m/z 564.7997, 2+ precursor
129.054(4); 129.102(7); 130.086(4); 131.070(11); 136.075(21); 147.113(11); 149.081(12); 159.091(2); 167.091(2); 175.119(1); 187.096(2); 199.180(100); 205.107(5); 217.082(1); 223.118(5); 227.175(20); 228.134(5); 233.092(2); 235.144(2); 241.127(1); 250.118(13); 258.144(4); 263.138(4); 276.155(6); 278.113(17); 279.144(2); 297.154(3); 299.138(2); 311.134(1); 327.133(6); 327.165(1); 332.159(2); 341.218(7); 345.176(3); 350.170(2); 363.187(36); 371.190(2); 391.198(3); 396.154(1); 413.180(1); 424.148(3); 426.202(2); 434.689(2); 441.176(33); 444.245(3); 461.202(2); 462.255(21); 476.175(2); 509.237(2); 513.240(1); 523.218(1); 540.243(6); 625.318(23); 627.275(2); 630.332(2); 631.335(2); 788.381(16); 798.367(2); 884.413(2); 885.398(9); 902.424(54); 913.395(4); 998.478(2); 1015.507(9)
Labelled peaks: y1-H2O at 129.102; y1-NH3 at 130.086; Y immonium at 136.075; y1 at 147.113; a2 at 199.180; int(SE) at 217.082; y4-NH3++ at 223.118; b2 at 227.175; int(IN) at 228.134; int(YV-CO) at 235.144; int(NY-CO) at 250.118; y2-H2O at 258.144; int(YV) at 263.138; y2 at 276.155; int(NY) at 278.113; int(YY-CO) at 299.138; int(YY) at 327.133; int(YVS-H2O) at 332.159; b3 at 341.218; y3-H2O at 345.176; int(YVS) at 350.170; y3 at 363.187; int(INY) at 391.198; int(YYV) at 426.202; int(NYY) at 441.176; y4-H2O at 444.245; y4 at 462.255; int(NYYV) at 540.243; y5 at 625.318; y6 at 788.381; y7-H2O at 884.413; y7-NH3 at 885.398; y7 at 902.424; y8-NH3 at 998.478; y8 at 1015.507
Candidate sequences:
  LINYYVSEK: very strong, 99%
PTMs: none; Calculated mass: 1127.5863 Da; Error: -1.3 ppm; Matched intensity: 86%; Bond coverage: 8 of 8; Organism: Marchantia polymorpha; Neutral mass: 1127.585 Da

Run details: The sample analysed here came from Marchantia polymorpha. Peptides were produced with trypsin as the protease. Instrument: Orbitrap Exploris 480; fragmentation: HCD.